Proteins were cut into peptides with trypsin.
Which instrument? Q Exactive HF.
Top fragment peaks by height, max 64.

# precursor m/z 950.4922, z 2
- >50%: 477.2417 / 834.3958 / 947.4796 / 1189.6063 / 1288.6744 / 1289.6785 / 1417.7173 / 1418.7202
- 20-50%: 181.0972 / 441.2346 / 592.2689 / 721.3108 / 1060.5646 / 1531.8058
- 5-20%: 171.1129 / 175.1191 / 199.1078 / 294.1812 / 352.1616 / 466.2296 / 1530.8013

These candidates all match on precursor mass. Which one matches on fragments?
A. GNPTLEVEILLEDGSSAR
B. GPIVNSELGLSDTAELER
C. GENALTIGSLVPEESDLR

GNPTLEVEILLEDGSSAR, choice A.

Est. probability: 99%
Fragment assignments:
mz,ion
175.12,y1
477.24,y5
592.27,y6
721.31,y7
834.40,y8
947.48,y9
1060.56,y10
1189.61,y11
1288.67,y12
1417.72,y13
1530.80,y14
352.16,b4-H2O
466.23,b5-NH3
171.11,int PT-CO
181.10,int PT-H2O
199.11,int PT
441.23,int PTLE
1289.68,y12 M+1
1418.72,y13 M+1